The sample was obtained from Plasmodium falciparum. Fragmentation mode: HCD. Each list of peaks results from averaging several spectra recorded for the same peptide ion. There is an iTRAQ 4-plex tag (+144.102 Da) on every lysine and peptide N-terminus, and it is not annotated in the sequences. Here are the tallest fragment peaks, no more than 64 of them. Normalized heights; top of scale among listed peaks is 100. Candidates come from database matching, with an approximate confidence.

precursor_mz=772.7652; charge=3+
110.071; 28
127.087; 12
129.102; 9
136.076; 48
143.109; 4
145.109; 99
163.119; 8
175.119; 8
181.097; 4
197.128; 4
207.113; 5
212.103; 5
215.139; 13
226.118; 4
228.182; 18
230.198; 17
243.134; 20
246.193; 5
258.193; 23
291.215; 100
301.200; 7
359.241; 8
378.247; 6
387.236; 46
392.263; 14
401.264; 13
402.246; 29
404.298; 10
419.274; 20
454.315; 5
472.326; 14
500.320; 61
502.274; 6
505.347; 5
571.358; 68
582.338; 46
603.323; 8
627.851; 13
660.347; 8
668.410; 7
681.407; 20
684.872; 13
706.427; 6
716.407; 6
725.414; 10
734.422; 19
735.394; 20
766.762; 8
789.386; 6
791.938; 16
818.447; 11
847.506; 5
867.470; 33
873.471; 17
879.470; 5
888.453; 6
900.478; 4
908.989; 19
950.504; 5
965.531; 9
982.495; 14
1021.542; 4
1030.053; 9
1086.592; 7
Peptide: IELAYLTNKDGEVYQK
How sure: secure
Formula: C97[13C]9H170N23[15N]3O31; Theoretical neutral mass: 2315.2738 Da; Backbone bonds with an ion: 14 of 15
Assigned peaks: {"136.08": "Y immonium", "145.11": "tag ion", "197.13": "int LT-H2O", "215.14": "int LT", "230.20": "a1", "243.13": "int EL", "258.19": "b1", "291.22": "y1", "359.24": "a2", "387.24": "b2", "401.26": "y2-H2O", "402.25": "y2-NH3", "419.27": "y2", "472.33": "a3", "500.32": "b3", "502.27": "int NKD", "571.36": "b4", "582.34": "y3", "603.32": "int TNKD", "627.85": "y8++", "681.41": "y4", "684.87": "y9++", "706.43": "a5", "716.41": "b5-H2O", "725.41": "b10++", "734.42": "b5", "735.39": "y10++", "766.76": "precursor-H2O+++", "791.94": "y11++", "818.45": "b12++", "847.51": "b6", "867.47": "y6", "873.47": "y12++", "900.48": "y13-NH3++", "908.99": "y13++", "965.53": "y14++", "982.50": "y7", "1021.54": "y15-NH3++", "1030.05": "y15++"}